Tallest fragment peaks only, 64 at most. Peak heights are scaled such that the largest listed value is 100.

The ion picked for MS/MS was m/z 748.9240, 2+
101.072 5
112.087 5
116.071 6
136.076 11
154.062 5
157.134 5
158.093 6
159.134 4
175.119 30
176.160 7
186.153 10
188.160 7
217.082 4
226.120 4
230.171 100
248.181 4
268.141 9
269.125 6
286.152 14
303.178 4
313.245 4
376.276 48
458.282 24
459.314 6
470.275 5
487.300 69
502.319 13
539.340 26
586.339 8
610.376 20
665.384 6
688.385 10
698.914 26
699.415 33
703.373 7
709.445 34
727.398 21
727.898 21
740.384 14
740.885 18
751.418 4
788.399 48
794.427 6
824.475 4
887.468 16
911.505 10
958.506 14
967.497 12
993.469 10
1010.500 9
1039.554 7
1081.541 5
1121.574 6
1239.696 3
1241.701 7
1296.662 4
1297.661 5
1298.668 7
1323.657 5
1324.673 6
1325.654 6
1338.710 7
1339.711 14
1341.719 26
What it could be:
* [TMT6plex]-K[Succinyl]QSDVAYK[TMT6plex] 90%
Modifications: a TMT 6/10/11-plex tag on the N-terminus, succinylation on K1 and a TMT 6/10/11-plex tag on K8; Elemental formula: C61[13C]8H111N13[15N]2O21; Theoretical neutral mass: 1495.8288 Da; Precursor mass error: +3.1 ppm; Share of listed intensity explained: 42%; Precursor neutral mass: 1495.833 Da
Labelled peaks: 101.072 immonium Q, 136.076 immonium Y, 230.171 intact tag, 376.276 y1, 458.282 b1, 539.340 y2, 586.339 b2, 610.376 y3, 709.445 y4, 788.399 b4, 824.475 y5, 887.468 b5, 911.505 y6, 958.506 b6, 1039.554 y7, 1121.574 b7

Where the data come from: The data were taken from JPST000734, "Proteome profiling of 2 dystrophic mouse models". The sample material stems from Mus musculus. Sample conditions: strain: C57BL/6 background; material: tibialis anterior muscle; health: mixed: healthy and Duchenne muscular dystrophy models; time: 80 weeks of age; multiplexed genotypes: wild type, mdx, mdx52 (3 mice each); fraction: IEF fraction 39. The peptides come from proteins digested with trypsin. Instrument used: Q Exactive. Fragmentation used: HCD.